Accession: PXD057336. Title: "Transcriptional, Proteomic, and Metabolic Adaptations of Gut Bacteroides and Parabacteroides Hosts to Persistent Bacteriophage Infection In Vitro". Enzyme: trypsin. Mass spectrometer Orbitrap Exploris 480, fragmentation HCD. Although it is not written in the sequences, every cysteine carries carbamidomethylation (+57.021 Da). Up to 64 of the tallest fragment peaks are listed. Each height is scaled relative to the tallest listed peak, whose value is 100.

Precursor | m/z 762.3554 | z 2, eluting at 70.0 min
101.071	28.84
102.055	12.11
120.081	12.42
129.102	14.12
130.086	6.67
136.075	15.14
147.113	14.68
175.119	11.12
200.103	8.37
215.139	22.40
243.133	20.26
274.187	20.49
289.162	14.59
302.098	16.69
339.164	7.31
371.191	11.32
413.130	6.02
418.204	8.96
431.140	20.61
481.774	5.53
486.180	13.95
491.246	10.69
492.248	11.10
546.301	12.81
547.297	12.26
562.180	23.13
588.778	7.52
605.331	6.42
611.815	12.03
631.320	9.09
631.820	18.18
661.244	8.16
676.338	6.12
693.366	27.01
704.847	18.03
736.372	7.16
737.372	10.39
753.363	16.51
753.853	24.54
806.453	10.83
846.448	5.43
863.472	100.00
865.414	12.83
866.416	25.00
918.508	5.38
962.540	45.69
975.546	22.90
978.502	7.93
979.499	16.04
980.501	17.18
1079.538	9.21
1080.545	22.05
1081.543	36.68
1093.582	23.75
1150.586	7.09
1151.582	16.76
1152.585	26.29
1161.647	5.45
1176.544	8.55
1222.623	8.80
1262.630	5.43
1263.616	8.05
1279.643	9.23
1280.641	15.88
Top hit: N(+0.98)GEEMVGLFKENR, probability 0.99
Formula: C64H102N18O23S; Monoisotopic mass: 1522.7086 Da; Mass error: -8.1 ppm; Bond coverage: 12 of 12; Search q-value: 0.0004
Fragment ions:
101.071	28.84 <unknown>
102.055	12.11 <imm(E)>
120.081	12.42 <imm(F)>
129.102	14.12 <unknown>
130.086	6.67 <unknown>
136.075	15.14 <unknown>
147.113	14.68 <unknown>
175.119	11.12 <y1>
200.103	8.37 <unknown>
215.139	22.40 <unknown>
243.133	20.26 <unknown>
274.187	20.49 <unknown>
289.162	14.59 <y2>
302.098	16.69 <b3>
339.164	7.31 <unknown>
371.191	11.32 <unknown>
413.130	6.02 <b4-H2O>
418.204	8.96 <y3>
431.140	20.61 <b4>
481.774	5.53 <y8(2+)>
486.180	13.95 <unknown>
491.246	10.69 <unknown>
492.248	11.10 <unknown>
546.301	12.81 <y4>
547.297	12.26 <y9(2+)>
562.180	23.13 <b5>
588.778	7.52 <unknown>
605.331	6.42 <unknown>
611.815	12.03 <y10(2+)>
631.320	9.09 <unknown>
631.820	18.18 <unknown>
661.244	8.16 <b6>
676.338	6.12 <y11(2+)>
693.366	27.01 <y5>
704.847	18.03 <y12(2+)>
736.372	7.16 <unknown>
737.372	10.39 <unknown>
753.363	16.51 <unknown>
753.853	24.54 <parent-NH3(2+)>
806.453	10.83 <y6>
846.448	5.43 <y7-NH3>
863.472	100.00 <y7>
865.414	12.83 <unknown>
866.416	25.00 <unknown>
918.508	5.38 <unknown>
962.540	45.69 <y8>
975.546	22.90 <unknown>
978.502	7.93 <unknown>
979.499	16.04 <unknown>
980.501	17.18 <unknown>
1079.538	9.21 <unknown>
1080.545	22.05 <unknown>
1081.543	36.68 <unknown>
1093.582	23.75 <y9>
1150.586	7.09 <unknown>
1151.582	16.76 <unknown>
1152.585	26.29 <unknown>
1161.647	5.45 <unknown>
1176.544	8.55 <unknown>
1222.623	8.80 <y10>
1262.630	5.43 <unknown>
1263.616	8.05 <unknown>
1279.643	9.23 <unknown>
1280.641	15.88 <unknown>